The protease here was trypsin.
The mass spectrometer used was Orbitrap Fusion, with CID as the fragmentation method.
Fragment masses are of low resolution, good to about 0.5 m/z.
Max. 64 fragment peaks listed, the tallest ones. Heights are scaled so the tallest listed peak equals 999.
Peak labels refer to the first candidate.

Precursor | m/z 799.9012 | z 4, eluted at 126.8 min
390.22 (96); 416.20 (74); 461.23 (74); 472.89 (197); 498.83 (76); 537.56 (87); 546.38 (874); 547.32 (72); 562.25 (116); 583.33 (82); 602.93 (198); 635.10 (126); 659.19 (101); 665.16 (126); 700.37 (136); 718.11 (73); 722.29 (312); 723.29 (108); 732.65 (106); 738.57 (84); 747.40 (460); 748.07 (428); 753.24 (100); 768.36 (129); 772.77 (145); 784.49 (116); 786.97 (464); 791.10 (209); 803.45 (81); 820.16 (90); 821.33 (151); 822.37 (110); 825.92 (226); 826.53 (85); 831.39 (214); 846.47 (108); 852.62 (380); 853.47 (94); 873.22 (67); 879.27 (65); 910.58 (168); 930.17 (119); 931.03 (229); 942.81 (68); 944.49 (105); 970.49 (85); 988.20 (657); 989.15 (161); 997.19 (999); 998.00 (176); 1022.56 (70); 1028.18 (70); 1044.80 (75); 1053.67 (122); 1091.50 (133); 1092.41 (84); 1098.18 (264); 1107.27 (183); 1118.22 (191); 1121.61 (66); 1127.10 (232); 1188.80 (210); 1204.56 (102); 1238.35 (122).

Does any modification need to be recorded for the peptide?
Yes, it is modified: a TMT 6/10/11-plex tag on the N-terminus, oxidation on M7 and carbamidomethylation on C21.

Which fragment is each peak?
390.22 → y(3)
416.20 → b(5)^2+
461.23 → y(4)
546.38 → b(7)^2+
562.25 → y(5)
665.16 → y(18)^3+ or y(12)^2+
700.37 → b(4)
722.29 → y(6)
723.29 → y(6) M+1
803.45 → y(7)-18 or a(5)
821.33 → y(7)
831.39 → b(5)
944.49 → b(6)
997.19 → y(18)^2+
1028.18 → b(16)^2+
1053.67 → y(19)^2+
1091.50 → b(7)
1092.41 → b(7) M+1
1098.18 → b(18)-18^2+
1107.27 → b(18)^2+
1127.10 → y(20)^2+
1188.80 → b(19)^2+
1204.56 → b(8)
1238.35 → b(20)^2+

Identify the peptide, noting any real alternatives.
  (+229.16)-LENNMLM(+15.99)LPSVRPQDAGTYVC(+57.02)TATNR (secure, 99%)

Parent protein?
Basement membrane-specific heparan sulfate proteoglycan core protein (HSPG2, P98160), residues 3621 to 3646.

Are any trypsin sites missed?
It has none.

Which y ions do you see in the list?
y3, y4, y5, y6, y7, y18, y19 and y20.